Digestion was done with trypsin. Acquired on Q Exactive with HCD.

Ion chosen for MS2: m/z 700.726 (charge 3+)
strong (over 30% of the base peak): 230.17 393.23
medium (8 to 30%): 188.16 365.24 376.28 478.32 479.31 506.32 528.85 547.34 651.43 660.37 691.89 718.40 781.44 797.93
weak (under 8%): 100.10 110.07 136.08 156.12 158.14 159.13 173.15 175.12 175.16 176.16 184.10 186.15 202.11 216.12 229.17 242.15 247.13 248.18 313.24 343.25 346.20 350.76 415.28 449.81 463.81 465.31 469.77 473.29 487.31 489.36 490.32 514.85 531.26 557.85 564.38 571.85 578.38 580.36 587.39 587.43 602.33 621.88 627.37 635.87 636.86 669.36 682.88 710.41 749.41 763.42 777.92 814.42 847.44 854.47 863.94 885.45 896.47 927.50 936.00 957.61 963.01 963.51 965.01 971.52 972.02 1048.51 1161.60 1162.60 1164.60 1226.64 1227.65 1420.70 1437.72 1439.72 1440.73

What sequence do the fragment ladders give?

The precursor at m/z 700.726, charge 3+, has a neutral mass of 2099.156 Da.

From the C-terminus, the y series, with water plus one proton (19.018) as its origin:
y1 376.28: +357.26 = K(+229.16)
y2 490.32: +114.04 = N
y3 547.34: +57.02 = G
y4 710.41: +163.07 = Y
y5 781.44: +71.03 = A
y6 896.47: +115.03 = D
MH+ minus the last y ion: 1203.69 = a gap, not read here

Reading from the N-terminal end, the b series starts at a proton (1.007):
b1 393.23: +392.22 = Y with the terminal +229.16
b2 506.32: +113.09 = L/I
b4 718.40: +212.08 = a gap, perhaps D + P
b5 847.44: +129.04 = E

Across the two ladders, b 847.44 to the complement of y 896.47: 357.26 = K(+229.16)

Putting the steps together: (+229.16)-YL(212.08 Da)EK(+229.16)DAYGNK(+229.16). This is not a full sequence. Each L may be isoleucine.

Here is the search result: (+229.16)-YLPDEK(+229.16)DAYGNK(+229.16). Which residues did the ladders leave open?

PD weighs 212.080, for the gap of 212.08.
Calculated mass 2099.151 Da; observed 2099.156 Da.

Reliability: 99%
Explained peaks: imm. Y (136.08), whole tag (230.17), a1 (365.24), y1 (376.28), b1 (393.23), y2-NH3 (473.29), a2 (478.32), int. EK(+229.16) (487.31), y2 (490.32), b2 (506.32), y3 (547.34), int. DEK(+229.16) (602.33), y7^2 (627.37), b7^2 (660.37), y8-H2O^2 (682.88), y8^2 (691.89), y4 (710.41), b4 (718.40), y9^2 (749.41), y5 (781.44), y10^2 (797.93), int. PDEK(+229.16)D (814.42), b5 (847.44), y11^2 (854.47), y6 (896.47)